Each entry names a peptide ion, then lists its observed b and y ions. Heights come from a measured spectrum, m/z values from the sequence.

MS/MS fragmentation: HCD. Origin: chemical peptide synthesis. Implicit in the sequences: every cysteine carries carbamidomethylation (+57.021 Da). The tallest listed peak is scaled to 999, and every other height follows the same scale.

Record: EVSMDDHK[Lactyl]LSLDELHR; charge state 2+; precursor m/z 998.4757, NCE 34
175.119 ... 999 <y1>
229.118 ... 192 <b2>
312.178 ... 293 <y2>
316.150 ... 117 <b3>
425.262 ... 362 <y3>
554.305 ... 894 <y4>
660.357 ... 147 <y10^2>
669.331 ... 331 <y5>
717.870 ... 102 <y11^2>
782.416 ... 242 <y6>
814.304 ... 266 <b7>
869.448 ... 912 <y7>
982.532 ... 936 <y8>
1014.420 ... 227 <b8>
1127.504 ... 116 <b9>
1182.648 ... 547 <y9>
1319.707 ... 149 <y10>
1434.734 ... 86 <y11>
1549.760 ... 112 <y12>

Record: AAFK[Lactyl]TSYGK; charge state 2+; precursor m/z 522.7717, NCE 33
143.081 ... 257 <b2>
147.113 ... 157 <y1>
204.134 ... 297 <y2>
290.150 ... 43 <b3>
367.198 ... 249 <y3>
378.200 ... 69 <y6^2>
451.735 ... 462 <y7^2>
454.230 ... 307 <y4>
487.253 ... 36 <y8^2>
490.266 ... 16 <b4>
555.277 ... 999 <y5>
755.393 ... 773 <y6>
902.462 ... 662 <y7>
973.499 ... 95 <y8>

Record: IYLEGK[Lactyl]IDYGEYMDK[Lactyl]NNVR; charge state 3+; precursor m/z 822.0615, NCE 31
175.119 ... 999 <y1>
274.187 ... 123 <y2>
277.155 ... 200 <b2>
388.230 ... 130 <y3>
390.239 ... 79 <b3>
409.212 ... 26 <y6^2>
502.273 ... 254 <y4>
576.303 ... 44 <b5>
584.300 ... 11 <b9^2>
620.785 ... 28 <y9^2>
702.389 ... 139 <y5>
730.827 ... 13 <y11^2>
776.419 ... 93 <b6>
817.416 ... 571 <y6>
889.503 ... 14 <b7>
948.457 ... 146 <y7>
973.452 ... 29 <y15^2>
1111.520 ... 73 <y8>
1145.533 ... 31 <b18^2>
1167.593 ... 14 <b9>
1224.615 ... 47 <b10>
1240.563 ... 3 <y9>
1297.584 ... 18 <y10>
1353.657 ... 8 <b11>
1460.647 ... 15 <y11>
1575.674 ... 25 <y12>

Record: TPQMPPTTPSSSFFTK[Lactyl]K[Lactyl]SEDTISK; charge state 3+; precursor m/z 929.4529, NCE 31
147.113 ... 602 <y1>
234.145 ... 832 <y2>
327.166 ... 447 <b3>
347.229 ... 110 <y3>
448.277 ... 250 <y4>
458.207 ... 732 <b4>
555.260 ... 9 <b5>
590.309 ... 356 <y9^2>
640.833 ... 35 <y10^2>
652.312 ... 187 <b6>
692.346 ... 182 <y6>
753.360 ... 566 <b7>
779.378 ... 999 <y7>
831.417 ... 105 <y13^2>
854.408 ... 417 <b8>
979.494 ... 423 <y8>
1004.490 ... 57 <b17^2>
1017.499 ... 63 <y17^2>
1068.023 ... 154 <y18^2>
1116.550 ... 36 <y19^2>
1125.525 ... 91 <b11>
1170.041 ... 43 <b20^2>
1212.557 ... 35 <b12>
1220.565 ... 41 <b21^2>
1280.658 ... 205 <y10>
1294.625 ... 41 <y22^2>
1320.623 ... 45 <b23^2>
1359.625 ... 88 <b13>
1427.726 ... 281 <y11>
1506.693 ... 45 <b14>
1607.741 ... 31 <b15>

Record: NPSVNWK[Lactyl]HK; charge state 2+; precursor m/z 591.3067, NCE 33
147.113 ... 130 <y1>
212.103 ... 321 <b2>
284.172 ... 344 <y2>
299.135 ... 72 <b3>
392.709 ... 85 <y5^2>
398.203 ... 62 <b4>
442.243 ... 30 <y6^2>
484.288 ... 258 <y3>
485.759 ... 179 <y7^2>
512.246 ... 33 <b5>
534.285 ... 999 <y8^2>
670.367 ... 229 <y4>
698.326 ... 22 <b6>
784.410 ... 729 <y5>
883.478 ... 450 <y6>
898.442 ... 18 <b7>
970.510 ... 481 <y7>
1035.501 ... 26 <b8>
1067.563 ... 73 <y8>

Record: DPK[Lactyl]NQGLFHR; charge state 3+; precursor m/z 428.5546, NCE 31
156.593 ... 72 <y2^2>
175.119 ... 650 <y1>
213.087 ... 34 <b2>
230.127 ... 248 <y3^2>
264.127 ... 66 <b4^2>
286.669 ... 82 <y4^2>
312.178 ... 500 <y2>
328.156 ... 103 <b5^2>
356.667 ... 35 <b6^2>
379.209 ... 105 <y6^2>
413.203 ... 146 <b3>
413.209 ... 146 <b7^2>
436.230 ... 93 <y7^2>
459.246 ... 999 <y3>
527.246 ... 116 <b4>
536.288 ... 123 <y8^2>
572.330 ... 245 <y4>
584.815 ... 40 <y9^2>
629.352 ... 370 <y5>
655.305 ... 7 <b5>
712.326 ... 168 <b6>
757.410 ... 46 <y6>
825.410 ... 28 <b7>
871.453 ... 31 <y7>